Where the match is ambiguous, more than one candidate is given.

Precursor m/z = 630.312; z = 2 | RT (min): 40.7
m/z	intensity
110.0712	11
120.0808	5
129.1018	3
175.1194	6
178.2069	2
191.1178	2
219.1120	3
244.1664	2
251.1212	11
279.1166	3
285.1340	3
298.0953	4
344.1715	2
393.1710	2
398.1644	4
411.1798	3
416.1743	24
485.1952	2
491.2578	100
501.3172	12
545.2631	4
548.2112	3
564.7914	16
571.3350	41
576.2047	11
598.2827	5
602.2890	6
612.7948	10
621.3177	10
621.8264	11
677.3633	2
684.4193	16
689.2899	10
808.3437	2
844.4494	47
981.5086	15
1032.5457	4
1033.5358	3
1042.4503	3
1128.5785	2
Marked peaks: y1 175.1194 | y4 571.3350 | y5 684.4193 | y6 844.4494 | y7 981.5086 | y7^2 491.2578 | y8 1128.5785 | y8^2 564.7914 | b2 279.1166 | b3 416.1743 | b4 576.2047 | b5 689.2899 | y2-17 344.1715 | b3-18 398.1644 | a2 251.1212 | a4 548.2112 | int(FH) 285.1340 | int(HC(+57.02)) 298.0953 | int(HC(+57.02)I) 411.1798 | immonium H 110.0712 | immonium F 120.0808
Match: MFHC(+57.02)IPLWR (99%)
Molecular formula: C59H86N16O11S2
Explained intensity: 79%
Order not fixed by the main ion series: P6-W8

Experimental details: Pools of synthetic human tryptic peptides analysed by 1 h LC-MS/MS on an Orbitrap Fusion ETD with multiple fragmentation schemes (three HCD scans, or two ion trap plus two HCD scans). Sample details: run type: standard. Note that fragmentation was by HCD. Source: synthetic peptides.